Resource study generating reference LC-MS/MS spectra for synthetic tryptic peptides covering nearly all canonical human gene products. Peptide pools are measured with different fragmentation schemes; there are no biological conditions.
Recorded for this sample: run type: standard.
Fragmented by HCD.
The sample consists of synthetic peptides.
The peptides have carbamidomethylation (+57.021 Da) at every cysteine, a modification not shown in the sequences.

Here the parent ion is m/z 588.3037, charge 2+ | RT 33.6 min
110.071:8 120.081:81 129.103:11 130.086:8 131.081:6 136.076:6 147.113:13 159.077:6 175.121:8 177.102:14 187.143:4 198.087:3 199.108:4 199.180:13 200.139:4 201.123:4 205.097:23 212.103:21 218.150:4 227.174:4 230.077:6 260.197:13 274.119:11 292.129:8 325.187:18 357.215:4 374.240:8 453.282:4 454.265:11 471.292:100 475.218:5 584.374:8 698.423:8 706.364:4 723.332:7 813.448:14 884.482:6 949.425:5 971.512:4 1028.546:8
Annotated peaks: 147.113 (y1 +K), 260.197 (y2 +L), 374.240 (y3 +N), 471.292 (y4 +P), 584.374 (y5 +I), 698.423 (y6 +N), 813.448 (y7 +D), 884.482 (y8 +A), 971.512 (y9 +S), 1028.546 (y10 +G), 205.097 (b2 +FG), 292.129 (b3 +S), 129.103 (y1-H2O), 130.086 (y1-NH3), 357.215 (y3-NH3), 453.282 (y4-H2O), 454.265 (y4-NH3), 274.119 (b3-H2O), 177.102 (a2), 131.081 (int SA-CO), 159.077 (int SA), 212.103 (int PN), 230.077 (int DN), 325.187 (int NIP), 120.081 (Imm-F)
ID: FGSADNIPNLK, very strong
Explained intensity: 83%; Bonds covered: 10 of 10; Measured neutral mass: 1174.593 Da; Order not shown by the fragments: none